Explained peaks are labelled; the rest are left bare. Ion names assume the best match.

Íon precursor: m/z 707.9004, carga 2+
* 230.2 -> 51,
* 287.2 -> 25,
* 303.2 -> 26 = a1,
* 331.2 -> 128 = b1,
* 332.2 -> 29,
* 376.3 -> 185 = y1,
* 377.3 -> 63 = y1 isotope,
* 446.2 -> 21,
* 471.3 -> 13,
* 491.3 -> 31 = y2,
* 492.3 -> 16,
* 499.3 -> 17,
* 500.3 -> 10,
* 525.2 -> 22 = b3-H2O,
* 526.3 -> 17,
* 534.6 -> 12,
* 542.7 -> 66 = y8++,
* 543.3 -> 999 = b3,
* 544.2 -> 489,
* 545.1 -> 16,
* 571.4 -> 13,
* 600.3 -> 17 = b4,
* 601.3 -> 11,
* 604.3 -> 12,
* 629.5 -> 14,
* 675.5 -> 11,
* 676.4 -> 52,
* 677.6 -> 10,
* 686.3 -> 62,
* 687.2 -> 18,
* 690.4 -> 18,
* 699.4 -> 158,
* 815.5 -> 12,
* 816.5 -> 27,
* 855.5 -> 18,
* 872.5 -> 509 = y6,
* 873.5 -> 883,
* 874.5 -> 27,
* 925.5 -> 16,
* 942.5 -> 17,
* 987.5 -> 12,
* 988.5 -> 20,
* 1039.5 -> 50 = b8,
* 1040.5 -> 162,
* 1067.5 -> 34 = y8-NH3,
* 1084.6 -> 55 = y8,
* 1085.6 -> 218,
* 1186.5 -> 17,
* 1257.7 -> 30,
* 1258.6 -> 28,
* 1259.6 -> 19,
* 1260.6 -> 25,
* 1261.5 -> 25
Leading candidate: [TMT6plex]-TPN[Deamidated]GPNIDK[TMT6plex]
P(correct): 0.99
Precursor mass error: -0.5 ppm | Bonds covered: 5 of 8 | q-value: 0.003 | Protein: Heat shock protein 105 kDa (HSPH1, Q92598) | Taxon: Homo sapiens | Order taken from the database: P2-N3, P5-I7

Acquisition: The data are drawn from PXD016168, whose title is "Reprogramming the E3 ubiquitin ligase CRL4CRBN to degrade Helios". This sample is of Homo sapiens origin. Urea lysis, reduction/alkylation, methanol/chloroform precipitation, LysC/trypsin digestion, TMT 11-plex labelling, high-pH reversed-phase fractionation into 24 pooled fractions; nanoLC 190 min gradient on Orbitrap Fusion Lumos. Recorded for this sample: run type: fraction series; strain: Jurkat; material: cells; health: T-cell acute lymphoblastic leukemia cell line; time: 4 hours; tmt channels: vehicle (DMSO) x3, ALV1 1 µM, ALV2 1 µM; fraction: 5. The proteins were cleaved with trypsin. Instrument used: Orbitrap Fusion Lumos. Fragmentation used: CID. Fragment tolerance: 0.5 m/z.